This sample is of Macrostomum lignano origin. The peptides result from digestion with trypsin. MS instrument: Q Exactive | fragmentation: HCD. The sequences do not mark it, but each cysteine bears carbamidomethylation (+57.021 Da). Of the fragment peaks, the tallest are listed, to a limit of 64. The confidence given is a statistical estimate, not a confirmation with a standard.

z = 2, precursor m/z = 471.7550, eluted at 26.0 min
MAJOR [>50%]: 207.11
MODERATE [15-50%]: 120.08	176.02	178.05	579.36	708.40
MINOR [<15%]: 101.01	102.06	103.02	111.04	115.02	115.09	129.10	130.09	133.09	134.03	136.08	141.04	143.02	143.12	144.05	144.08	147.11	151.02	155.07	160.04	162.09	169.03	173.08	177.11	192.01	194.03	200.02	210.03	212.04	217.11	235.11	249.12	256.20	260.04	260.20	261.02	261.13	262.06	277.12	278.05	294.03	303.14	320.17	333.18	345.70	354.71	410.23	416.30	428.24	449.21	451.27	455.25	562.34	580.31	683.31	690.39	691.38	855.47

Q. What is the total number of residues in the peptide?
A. Peptide length = 7 residues.

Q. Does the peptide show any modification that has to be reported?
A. Negative.

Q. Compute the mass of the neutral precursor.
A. By the relation M = (m/z − 1.00728) × 2, M is 941.495 Da.

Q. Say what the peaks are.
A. 147.11 is y1 +K, 260.20 is y2 +L, 416.30 is y3 +R, 579.36 is y4 +Y, 708.40 is y5 +E, 354.71 is y5++, 855.47 is y6 +F, 428.24 is y6++, 235.11 is b2 +SF, 683.31 is b5 +EYR, 129.10 is y1-H2O, 130.09 is y1-NH3, 562.34 is y4-NH3, 690.39 is y5-H2O, 345.70 is y5-H2O++, 207.11 is a2, 249.12 is internal-FE-CO, 277.12 is internal-FE, 320.17 is internal-YR, 449.21 is internal-EYR, 102.06 is imm. E, 120.08 is imm. F, 136.08 is imm. Y

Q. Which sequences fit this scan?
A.
#1 SFEYRLK (very strong)

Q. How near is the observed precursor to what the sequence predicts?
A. Calculated m/z: 471.7558; error: -1.7 ppm.

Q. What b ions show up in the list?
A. b2 and b5.

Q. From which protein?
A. VWFA domain-containing protein (A0A1I8G8D6), residues 1383 to 1389; number of other genes with the same peptide: 2.

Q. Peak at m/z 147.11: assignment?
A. Assignment for m/z 147.11: y1, i.e. the last residue (K), charge 1+.